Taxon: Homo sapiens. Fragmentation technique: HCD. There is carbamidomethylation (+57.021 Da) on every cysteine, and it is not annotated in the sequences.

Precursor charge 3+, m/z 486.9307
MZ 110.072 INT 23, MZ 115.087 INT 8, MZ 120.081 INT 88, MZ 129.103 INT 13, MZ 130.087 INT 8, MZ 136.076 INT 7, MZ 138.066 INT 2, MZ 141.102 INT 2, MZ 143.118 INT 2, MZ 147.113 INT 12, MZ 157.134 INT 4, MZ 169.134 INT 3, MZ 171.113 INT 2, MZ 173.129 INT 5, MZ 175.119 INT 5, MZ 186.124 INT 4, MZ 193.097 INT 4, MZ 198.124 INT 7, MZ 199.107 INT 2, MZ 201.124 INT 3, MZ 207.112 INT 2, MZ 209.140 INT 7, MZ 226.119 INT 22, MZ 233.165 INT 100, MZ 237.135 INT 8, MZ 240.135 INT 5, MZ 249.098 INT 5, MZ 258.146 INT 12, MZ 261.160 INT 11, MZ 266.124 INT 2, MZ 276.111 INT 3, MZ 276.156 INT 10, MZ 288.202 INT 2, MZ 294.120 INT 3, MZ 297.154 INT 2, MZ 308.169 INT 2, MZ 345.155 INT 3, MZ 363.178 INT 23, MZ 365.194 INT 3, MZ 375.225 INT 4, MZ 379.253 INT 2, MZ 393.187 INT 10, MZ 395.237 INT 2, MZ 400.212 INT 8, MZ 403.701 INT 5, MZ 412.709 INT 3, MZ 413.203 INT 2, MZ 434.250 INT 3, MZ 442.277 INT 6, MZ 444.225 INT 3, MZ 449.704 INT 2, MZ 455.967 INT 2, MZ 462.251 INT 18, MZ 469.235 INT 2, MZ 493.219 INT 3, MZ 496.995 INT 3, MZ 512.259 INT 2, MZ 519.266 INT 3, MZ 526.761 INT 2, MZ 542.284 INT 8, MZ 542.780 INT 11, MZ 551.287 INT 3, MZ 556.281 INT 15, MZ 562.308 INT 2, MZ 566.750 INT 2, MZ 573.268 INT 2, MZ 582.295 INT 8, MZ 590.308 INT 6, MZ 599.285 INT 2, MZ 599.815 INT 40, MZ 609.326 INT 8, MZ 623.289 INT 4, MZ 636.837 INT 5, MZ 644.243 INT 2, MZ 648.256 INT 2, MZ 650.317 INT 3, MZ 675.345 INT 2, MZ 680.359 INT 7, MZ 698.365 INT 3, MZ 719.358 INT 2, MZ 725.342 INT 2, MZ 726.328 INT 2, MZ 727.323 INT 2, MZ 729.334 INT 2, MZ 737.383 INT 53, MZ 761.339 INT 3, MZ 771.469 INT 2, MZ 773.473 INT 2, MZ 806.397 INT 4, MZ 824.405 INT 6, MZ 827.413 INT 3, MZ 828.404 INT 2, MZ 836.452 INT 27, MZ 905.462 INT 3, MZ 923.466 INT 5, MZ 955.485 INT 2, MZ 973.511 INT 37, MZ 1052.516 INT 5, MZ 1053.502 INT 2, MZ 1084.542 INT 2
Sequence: FIPQHVGAFSVEK
ID confidence: 99%
PTMs: none | Molecular formula: C69H103N17O18 | Mass error: +2.4 ppm | Share of listed intensity explained: 71% | Source protein: Alsin (ALS2, Q96Q42)
Assigned peaks:
110.072,immonium H
120.081,immonium F
129.103,y1-H2O
130.087,y1-NH3
147.113,y1
198.124,int PQ-CO
209.140,int HV-CO
226.119,int PQ
233.165,a2
237.135,int HV
258.146,y2-H2O
261.160,b2
266.124,int QH
276.156,y2
363.178,int PQH
365.194,int QHV
375.225,y3
400.212,y11^3
462.251,y4
519.266,int PQHVG
542.284,y10-H2O^2
542.780,b10^2
551.287,y10^2
590.308,int PQHVGA
599.815,y11^2
609.326,y5
680.359,y6
737.383,y7
836.452,y8
973.511,y9